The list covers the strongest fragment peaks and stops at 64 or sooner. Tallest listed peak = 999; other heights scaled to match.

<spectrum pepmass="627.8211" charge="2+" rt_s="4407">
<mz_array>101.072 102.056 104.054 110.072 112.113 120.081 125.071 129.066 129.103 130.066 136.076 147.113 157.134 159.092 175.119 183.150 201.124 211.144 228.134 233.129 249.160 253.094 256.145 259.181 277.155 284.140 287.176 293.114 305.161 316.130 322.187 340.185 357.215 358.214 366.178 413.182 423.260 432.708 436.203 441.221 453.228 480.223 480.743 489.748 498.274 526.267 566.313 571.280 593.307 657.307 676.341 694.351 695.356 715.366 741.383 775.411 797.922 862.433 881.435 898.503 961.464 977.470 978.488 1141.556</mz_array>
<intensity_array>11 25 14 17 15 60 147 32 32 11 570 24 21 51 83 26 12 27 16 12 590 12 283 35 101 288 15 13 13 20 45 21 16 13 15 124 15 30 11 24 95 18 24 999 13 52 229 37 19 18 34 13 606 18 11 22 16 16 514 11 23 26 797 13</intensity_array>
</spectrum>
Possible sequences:
1) LYPWELMFR [near certain]
Monoisotopic mass: 1253.6267 Da
Precursor error: +0.8 ppm
Backbone bonds with an ion: 8 of 8
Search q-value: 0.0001
What each peak is: 175.12 = y1, 322.19 = y2, 453.23 = y3, 566.31 = y4, 695.36 = y5, 881.44 = y6, 441.22 = y6^2, 978.49 = y7, 489.75 = y7^2, 1141.56 = y8, 571.28 = y8^2, 277.16 = b2, 305.16 = y2-NH3, 436.20 = y3-NH3, 432.71 = y6-NH3^2, 961.46 = y7-NH3, 480.74 = y7-H2O^2, 249.16 = a2, 256.15 = internal PW-CO, 284.14 = internal PW, 316.13 = internal WE, 413.18 = internal PWE, 526.27 = internal PWEL, 657.31 = internal PWELM, 102.06 = imm E, 104.05 = imm M, 120.08 = imm F, 136.08 = imm Y, 159.09 = imm W

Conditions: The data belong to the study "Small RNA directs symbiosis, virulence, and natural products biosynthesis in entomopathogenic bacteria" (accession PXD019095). Sample from Photorhabdus laumondii. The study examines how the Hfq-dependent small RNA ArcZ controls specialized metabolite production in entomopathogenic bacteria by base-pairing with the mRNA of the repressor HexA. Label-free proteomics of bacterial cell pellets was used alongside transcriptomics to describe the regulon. Protease used: trypsin. Source instrument: Q Exactive.